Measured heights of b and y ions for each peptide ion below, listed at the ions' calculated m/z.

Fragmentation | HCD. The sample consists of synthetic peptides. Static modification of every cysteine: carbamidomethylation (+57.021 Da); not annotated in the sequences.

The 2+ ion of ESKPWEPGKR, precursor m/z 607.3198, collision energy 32
[
175.119 / 13 [y1]
345.177 / 2 [b3]
435.235 / 23 [y7++]
457.288 / 32 [y4]
499.283 / 12 [y8++]
542.799 / 6 [y9++]
586.331 / 9 [y5]
757.352 / 2 [b6]
772.410 / 12 [y6]
869.463 / 100 [y7]
997.558 / 1 [y8]
]

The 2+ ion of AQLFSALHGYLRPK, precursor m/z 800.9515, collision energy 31
[
147.113 / 4 [y1]
200.103 / 100 [b2]
244.166 / 17 [y2]
313.187 / 56 [b3]
400.267 / 14 [y3]
435.751 / 9 [y7++]
460.255 / 8 [b4]
492.293 / 2 [y8++]
513.351 / 10 [y4]
527.811 / 7 [y9++]
547.287 / 6 [b5]
571.327 / 20 [y10++]
618.325 / 15 [b6]
644.862 / 35 [y11++]
676.414 / 12 [y5]
679.372 / 27 [b12++]
701.404 / 54 [y12++]
727.899 / 2 [b13++]
731.409 / 10 [b7]
733.436 / 88 [y6]
765.433 / 8 [y13++]
868.468 / 18 [b8]
870.494 / 97 [y7]
925.489 / 7 [b9]
983.578 / 48 [y8]
1054.616 / 31 [y9]
1088.552 / 7 [b10]
1141.648 / 66 [y10]
1201.636 / 6 [b11]
1288.716 / 47 [y11]
1357.738 / 8 [b12]
1401.800 / 27 [y12]
]

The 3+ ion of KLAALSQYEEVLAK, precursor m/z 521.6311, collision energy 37
[
147.113 / 49 [y1]
218.150 / 89 [y2]
242.186 / 8 [b2]
292.692 / 4 [b6++]
313.223 / 19 [b3]
331.234 / 89 [y3]
384.261 / 89 [b4]
426.229 / 4 [y7++]
430.302 / 45 [y4]
497.345 / 100 [b5]
559.345 / 64 [y5]
584.377 / 25 [b6]
688.388 / 74 [y6]
712.435 / 38 [b7]
851.451 / 60 [y7]
875.499 / 6 [b8]
1004.541 / 2 [b9]
1066.542 / 2 [y9]
1133.584 / 4 [b10]
]